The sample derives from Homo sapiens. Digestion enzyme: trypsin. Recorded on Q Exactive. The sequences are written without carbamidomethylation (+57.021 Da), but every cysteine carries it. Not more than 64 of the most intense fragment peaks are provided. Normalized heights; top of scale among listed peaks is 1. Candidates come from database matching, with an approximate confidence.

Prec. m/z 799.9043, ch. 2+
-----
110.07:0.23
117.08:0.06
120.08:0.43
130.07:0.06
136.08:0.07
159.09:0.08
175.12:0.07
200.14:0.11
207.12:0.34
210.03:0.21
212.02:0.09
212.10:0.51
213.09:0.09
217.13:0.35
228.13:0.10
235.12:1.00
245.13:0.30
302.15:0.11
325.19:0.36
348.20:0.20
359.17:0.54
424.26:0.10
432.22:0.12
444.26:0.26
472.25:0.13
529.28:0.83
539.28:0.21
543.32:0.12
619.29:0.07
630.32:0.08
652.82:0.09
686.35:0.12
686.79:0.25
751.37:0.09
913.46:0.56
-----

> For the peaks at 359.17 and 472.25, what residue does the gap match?
The difference is 113.08, which corresponds to leucine or isoleucine (L/I), residue mass 113.08.

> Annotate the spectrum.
[(110.07, "immonium H"), (120.08, "immonium F"), (136.08, "immonium Y"), (159.09, "immonium W"), (200.14, "int(NL-CO)"), (207.12, "int(PH-CO)"), (212.10, "int(PN)"), (213.09, "int(DP)"), (217.13, "a2"), (228.13, "int(NL)"), (235.12, "int(PH)"), (245.13, "b2"), (325.19, "int(PNL)"), (348.20, "int(PHL)"), (359.17, "b3"), (424.26, "int(PNLV)"), (432.22, "y3"), (444.26, "a4"), (472.25, "b4"), (529.28, "y4"), (539.28, "int(PNLVD)"), (630.32, "y5"), (652.82, "b11(2+)"), (686.35, "b6"), (913.46, "y7")]

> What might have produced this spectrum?
FPNLVDPWTPHLY, probability 0.99

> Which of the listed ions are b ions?
b2, b3, b4, b6 and b11.